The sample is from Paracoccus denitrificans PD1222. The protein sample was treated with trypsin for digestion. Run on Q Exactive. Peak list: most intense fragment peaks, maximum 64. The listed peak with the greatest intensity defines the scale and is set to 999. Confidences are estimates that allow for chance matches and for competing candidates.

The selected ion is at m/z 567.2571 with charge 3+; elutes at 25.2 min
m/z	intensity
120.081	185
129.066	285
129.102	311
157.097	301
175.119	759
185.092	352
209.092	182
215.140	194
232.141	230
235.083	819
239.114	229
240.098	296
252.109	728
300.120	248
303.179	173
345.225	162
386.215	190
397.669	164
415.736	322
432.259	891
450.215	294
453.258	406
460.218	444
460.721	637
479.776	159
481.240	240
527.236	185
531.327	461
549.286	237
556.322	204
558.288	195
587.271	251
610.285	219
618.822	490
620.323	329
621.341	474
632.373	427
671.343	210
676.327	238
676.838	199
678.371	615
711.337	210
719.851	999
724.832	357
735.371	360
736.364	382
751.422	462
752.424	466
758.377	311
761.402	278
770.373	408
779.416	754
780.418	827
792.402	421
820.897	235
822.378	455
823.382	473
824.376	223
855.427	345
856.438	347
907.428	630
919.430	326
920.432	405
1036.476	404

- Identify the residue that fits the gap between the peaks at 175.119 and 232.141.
  Observed difference: 57.022. Matching residue: glycine (G). Residue mass: 57.021.

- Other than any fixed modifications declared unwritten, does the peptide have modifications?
  The answer is yes: carbamidomethylation on C9.

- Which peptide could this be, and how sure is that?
  NHGAFHEDC(+57.02)TVSIGR
Conf.: 99%
Not ruled out: n/a

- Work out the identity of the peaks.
  120.08 (F immonium); 175.12 (y1); 232.14 (y2); 235.08 (b2-NH3); 252.11 (b2); 345.23 (y3); 432.26 (y4); 527.24 (b5); 531.33 (y5); 587.27 (y10^2); 632.37 (y6); 724.83 (y13^2); 792.40 (y7); 907.43 (y8); 1036.48 (y9)
Probably mixed in: RPQAPAGTPSDAVM(+15.99)QR (3+, m/z 566.62): 303.18 (y2); 450.22 (y3); 453.26 (b4); 549.29 (y4); 620.32 (y5); 678.37 (b7); 779.42 (b8); 822.38 (y7); 919.43 (y8)